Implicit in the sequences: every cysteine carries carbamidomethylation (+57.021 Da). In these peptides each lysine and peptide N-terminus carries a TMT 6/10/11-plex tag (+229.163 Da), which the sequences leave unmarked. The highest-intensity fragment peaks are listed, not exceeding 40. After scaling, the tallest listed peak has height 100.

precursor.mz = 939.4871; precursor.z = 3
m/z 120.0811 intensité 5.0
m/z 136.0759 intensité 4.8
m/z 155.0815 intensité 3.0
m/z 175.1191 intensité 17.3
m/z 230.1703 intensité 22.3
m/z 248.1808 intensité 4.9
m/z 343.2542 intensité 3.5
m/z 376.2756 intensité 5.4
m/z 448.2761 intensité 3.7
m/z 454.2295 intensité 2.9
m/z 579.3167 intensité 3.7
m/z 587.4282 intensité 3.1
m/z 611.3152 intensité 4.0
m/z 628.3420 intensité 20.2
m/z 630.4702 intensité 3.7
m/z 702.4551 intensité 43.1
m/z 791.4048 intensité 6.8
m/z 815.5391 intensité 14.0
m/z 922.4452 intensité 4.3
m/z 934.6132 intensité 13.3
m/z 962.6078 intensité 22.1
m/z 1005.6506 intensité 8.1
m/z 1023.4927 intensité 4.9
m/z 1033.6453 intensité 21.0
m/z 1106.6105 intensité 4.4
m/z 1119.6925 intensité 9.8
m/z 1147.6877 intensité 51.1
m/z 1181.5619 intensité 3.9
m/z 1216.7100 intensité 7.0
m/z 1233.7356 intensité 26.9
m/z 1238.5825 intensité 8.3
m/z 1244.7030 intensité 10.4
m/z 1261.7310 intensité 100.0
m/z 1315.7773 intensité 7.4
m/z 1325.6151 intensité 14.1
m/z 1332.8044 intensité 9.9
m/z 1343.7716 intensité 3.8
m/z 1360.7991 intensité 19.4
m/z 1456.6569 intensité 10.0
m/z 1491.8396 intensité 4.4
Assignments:
- Imm-F, 120.0811
- Imm-Y, 136.0759
- int PG, 155.0815
- y1, 175.1191
- whole tag, 230.1703
- int PGIAD, 454.2295
- b1, 587.4282
- y6-NH3, 611.3152
- y6, 628.3420
- b2, 702.4551
- y7, 791.4048
- b3, 815.5391
- y8, 922.4452
- a4, 934.6132
- b4, 962.6078
- a5, 1005.6506
- y9, 1023.4927
- b5, 1033.6453
- a6, 1119.6925
- b6, 1147.6877
- y11, 1181.5619
- a7, 1233.7356
- y12, 1238.5825
- b7-NH3, 1244.7030
- b7, 1261.7310
- y13, 1325.6151
- a8, 1332.8044
- b8-NH3, 1343.7716
- b8, 1360.7991
- y14, 1456.6569
- b9, 1491.8396
Match: KDLFANNVMSGGTTMYPGIADR (0.99)
PTMs: only the fixed ones; Formula: C117[13C]8H200N30[15N]2O37S2; Share of listed intensity explained: 92%; Measured neutral mass: 2815.439 Da; Order taken from the database: G12-T13, P17-D21

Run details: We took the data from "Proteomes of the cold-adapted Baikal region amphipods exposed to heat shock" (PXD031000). Experimental condition: organism: Gammarus lacustris; material: whole body; mixed conditions: heat shock (24.6 °C, 24 h), control 6 °C before and after exposition, pooled reference. The digest was prepared with trypsin. Acquisition instrument: Q Exactive. Where isotope peaks gave a fragment's charge, it was converted to its singly charged m/z.